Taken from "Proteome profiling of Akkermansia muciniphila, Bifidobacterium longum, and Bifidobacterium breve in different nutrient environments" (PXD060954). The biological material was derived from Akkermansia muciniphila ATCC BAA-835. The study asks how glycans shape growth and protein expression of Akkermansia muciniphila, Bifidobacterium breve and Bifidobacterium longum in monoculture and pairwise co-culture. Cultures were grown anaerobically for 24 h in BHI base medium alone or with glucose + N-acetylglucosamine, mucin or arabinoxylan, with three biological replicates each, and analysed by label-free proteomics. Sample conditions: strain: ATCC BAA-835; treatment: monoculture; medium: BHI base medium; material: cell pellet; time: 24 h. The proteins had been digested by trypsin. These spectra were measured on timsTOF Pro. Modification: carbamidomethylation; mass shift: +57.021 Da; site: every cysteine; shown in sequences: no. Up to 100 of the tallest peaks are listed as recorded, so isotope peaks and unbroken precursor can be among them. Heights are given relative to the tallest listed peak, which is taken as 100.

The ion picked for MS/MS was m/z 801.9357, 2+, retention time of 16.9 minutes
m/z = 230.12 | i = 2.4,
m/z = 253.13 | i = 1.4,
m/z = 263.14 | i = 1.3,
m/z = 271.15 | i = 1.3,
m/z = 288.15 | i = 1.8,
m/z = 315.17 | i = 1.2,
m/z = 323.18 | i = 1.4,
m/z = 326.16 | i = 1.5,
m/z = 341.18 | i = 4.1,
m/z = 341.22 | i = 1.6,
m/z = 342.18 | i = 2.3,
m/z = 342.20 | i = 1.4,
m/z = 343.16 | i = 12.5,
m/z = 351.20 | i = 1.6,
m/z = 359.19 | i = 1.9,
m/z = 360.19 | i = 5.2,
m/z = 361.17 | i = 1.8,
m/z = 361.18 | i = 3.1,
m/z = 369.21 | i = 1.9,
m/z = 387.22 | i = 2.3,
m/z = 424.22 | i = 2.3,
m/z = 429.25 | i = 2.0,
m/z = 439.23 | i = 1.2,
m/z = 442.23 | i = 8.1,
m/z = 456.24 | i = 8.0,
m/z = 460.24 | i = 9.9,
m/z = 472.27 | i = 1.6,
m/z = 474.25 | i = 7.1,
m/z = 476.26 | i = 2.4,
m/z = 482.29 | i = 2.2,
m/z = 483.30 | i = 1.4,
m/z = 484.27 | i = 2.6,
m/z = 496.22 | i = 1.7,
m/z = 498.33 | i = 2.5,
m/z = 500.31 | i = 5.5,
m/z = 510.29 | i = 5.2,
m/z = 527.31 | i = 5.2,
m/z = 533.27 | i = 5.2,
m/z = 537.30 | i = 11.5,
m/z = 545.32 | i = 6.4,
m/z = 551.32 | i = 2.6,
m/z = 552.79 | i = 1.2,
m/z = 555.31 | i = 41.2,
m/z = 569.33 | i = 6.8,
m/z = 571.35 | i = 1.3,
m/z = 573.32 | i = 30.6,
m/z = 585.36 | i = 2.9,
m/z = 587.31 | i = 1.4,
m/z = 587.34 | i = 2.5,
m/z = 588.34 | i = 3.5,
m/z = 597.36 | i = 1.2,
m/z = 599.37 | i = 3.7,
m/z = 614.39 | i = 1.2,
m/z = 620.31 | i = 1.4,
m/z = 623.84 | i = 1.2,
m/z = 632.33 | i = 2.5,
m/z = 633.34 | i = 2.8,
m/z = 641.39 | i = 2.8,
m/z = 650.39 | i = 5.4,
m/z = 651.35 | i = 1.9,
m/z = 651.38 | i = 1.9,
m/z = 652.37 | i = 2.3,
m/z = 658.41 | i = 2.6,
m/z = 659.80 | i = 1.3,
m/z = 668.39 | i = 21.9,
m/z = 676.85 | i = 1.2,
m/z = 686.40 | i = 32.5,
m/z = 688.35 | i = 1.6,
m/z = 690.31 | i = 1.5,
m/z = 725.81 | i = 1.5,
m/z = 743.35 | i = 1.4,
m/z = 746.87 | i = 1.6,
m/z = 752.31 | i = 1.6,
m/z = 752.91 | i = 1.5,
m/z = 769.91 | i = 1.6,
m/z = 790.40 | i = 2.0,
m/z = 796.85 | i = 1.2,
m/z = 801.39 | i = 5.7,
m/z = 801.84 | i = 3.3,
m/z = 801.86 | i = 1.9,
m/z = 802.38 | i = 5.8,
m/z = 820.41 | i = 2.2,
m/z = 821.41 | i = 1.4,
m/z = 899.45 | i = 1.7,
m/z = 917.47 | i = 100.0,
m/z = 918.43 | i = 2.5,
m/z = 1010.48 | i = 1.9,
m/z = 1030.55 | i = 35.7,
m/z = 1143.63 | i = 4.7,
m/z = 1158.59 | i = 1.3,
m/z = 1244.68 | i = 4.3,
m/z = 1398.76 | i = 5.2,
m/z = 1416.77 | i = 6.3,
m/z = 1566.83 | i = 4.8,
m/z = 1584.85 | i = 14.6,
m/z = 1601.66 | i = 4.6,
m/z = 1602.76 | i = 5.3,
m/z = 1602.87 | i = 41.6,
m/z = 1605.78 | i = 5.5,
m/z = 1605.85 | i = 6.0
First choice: VSTATILPSTVTAGER (high)
Mods: none
Monoisotopic mass: 1601.8625 Da
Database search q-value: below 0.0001
Source protein: Uncharacterized protein (Amuc_1229, B2URG9)
Measured neutral mass: 1601.857 Da
Order taken from the database: V1-S2, S9-T10, T12-A13, G14-R16
Peak identities: 288.15 b3+, 341.18 b4-H2O+, 359.19 b4+, 361.17 internal STAT, 361.18 y3+, 387.22 internal TATI, 442.23 b5-H2O+, 460.24 b5+, 533.27 y5+, 545.32 a6+, 555.31 b6-H2O+, 573.32 b6+, 632.33 y6+, 658.41 a7+, 668.39 b7-H2O+, 686.40 b7+, 820.41 y8+, 821.41 y8+ isotope, 899.45 y9-H2O+, 917.47 y9+, 1030.55 y10+, 1143.63 y11+, 1244.68 y12+, 1398.76 y14-H2O+, 1416.77 y14+, 1602.87 p+